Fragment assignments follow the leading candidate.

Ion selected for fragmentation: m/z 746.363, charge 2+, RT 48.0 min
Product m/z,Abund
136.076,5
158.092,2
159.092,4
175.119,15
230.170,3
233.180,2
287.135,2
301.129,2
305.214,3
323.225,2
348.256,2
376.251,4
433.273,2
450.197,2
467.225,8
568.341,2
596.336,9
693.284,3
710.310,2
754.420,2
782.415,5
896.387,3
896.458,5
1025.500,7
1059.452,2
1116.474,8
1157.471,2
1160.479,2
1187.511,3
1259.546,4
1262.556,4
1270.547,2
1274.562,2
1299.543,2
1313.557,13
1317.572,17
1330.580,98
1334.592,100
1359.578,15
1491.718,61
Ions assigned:
175.119	y1 +R
467.225	y3 +YE
710.310	y5 +NE
896.387	y6 +W
1059.452	y7 +Y
1116.474	y8 +G
376.251	b1 +[+304.2071]-A
433.273	b2 +G
596.336	b3 +Y
782.415	b4 +W
896.458	b5 +N
1025.500	b6 +E
158.092	y1-NH3
287.135	y2-NH3
450.197	y3-NH3
693.284	y5-NH3
348.256	a1
568.341	a3
754.420	a4
1491.718	precursor
136.076	imm Y
159.092	imm W
305.214	intact tag
Top candidate: [+304.2071]-AGYWNEYER, 0.99
Chemical formula: C62[13C]7H95N15[15N]2O20
Monoisotopic mass: 1490.7115 Da
Explained intensity: 37%
Source protein: Glutamate receptor 3 (Gria3, P19492)
Species: Rattus norvegicus
Precursor neutral mass: 1490.711 Da

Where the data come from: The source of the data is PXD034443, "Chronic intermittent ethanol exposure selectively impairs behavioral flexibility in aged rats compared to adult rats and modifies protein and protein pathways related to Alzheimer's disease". Species sampled: Rattus norvegicus. Conditions of this sample: material: hippocampus; time: aged (70 weeks old at start); tmt mix: ethanol gavage and water gavage rats; fraction: 19. The digestion used trypsin. Instrument of acquisition: Q Exactive HF.